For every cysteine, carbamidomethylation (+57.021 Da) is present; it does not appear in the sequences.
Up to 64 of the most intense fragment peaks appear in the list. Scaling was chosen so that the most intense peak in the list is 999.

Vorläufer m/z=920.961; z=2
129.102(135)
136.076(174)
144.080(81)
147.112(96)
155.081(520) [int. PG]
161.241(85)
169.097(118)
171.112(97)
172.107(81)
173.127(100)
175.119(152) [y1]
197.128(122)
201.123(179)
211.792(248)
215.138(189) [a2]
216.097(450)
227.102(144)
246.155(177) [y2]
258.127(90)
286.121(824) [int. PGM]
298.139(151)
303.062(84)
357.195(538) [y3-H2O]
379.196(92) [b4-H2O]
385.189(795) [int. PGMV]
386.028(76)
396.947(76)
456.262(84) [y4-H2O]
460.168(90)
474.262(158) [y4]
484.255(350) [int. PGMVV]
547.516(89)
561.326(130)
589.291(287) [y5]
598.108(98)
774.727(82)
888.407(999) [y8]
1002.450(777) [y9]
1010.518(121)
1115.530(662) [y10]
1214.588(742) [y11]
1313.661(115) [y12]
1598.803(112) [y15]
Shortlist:
1. EIPGMVVINPSDDVEAR - 0.99
Chemical formula: C78H129N21O28S
Intensity explained: 70%
Observed mass: 1839.907 Da

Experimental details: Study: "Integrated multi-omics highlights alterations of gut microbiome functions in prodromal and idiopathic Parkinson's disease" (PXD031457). The sample: organism: human gut metagenome; material: feces. The peptides result from digestion with trypsin. Tandem mass spectra were obtained on Q Exactive HF.